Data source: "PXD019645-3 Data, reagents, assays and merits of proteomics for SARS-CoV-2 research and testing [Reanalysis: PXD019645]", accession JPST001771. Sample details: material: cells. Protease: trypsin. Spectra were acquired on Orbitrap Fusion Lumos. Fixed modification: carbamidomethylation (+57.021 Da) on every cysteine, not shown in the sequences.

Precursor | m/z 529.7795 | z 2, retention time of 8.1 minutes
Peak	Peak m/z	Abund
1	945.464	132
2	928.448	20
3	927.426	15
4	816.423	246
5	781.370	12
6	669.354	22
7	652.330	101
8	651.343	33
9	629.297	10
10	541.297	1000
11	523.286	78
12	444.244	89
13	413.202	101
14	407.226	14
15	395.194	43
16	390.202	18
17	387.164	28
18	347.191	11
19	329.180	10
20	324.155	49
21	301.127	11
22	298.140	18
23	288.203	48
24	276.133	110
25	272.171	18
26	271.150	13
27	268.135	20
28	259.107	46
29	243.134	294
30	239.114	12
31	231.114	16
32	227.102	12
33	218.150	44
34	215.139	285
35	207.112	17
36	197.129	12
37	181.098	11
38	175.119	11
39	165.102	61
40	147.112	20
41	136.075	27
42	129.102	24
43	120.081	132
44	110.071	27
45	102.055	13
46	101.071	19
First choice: IEFQPPEAK - 99%
Calculated monoisotopic mass: 1057.5444 Da
Share of listed intensity explained: 84%
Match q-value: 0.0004
Peaks accounted for: 147.112 y1; 218.150 y2; 347.191 y3; 444.244 y4; 541.297 y5; 271.150 y5^2+; 669.354 y6; 816.423 y7; 945.464 y8; 243.134 b2; 390.202 b3; 129.102 y1-18; 329.180 y3-18; 523.286 y5-18; 651.343 y6-18; 652.330 y6-17; 215.139 a2; 227.102 int. PE; 276.133 int. FQ; 298.140 int. PEA; 324.155 int. PPE; 395.194 int. PPEA; 101.071 Q immonium; 102.055 E immonium; 120.081 F immonium